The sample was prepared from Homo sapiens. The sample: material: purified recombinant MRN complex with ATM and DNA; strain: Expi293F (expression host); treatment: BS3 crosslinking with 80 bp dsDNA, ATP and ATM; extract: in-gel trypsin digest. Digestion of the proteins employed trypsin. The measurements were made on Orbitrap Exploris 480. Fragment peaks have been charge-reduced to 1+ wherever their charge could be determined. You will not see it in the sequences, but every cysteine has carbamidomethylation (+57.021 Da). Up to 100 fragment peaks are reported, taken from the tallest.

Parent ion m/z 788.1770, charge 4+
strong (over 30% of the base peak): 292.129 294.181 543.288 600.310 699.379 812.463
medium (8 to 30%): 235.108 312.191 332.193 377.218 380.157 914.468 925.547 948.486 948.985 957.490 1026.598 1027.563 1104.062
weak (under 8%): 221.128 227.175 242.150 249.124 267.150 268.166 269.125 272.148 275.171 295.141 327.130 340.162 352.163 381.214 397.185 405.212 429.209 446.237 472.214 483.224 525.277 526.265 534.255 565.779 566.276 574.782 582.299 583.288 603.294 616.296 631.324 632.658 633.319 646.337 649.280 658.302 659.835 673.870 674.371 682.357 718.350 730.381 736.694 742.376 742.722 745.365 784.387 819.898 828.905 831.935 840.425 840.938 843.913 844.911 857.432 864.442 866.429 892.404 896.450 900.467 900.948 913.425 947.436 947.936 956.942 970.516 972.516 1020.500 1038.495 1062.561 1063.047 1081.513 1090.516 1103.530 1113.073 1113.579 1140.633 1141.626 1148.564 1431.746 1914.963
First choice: no confident match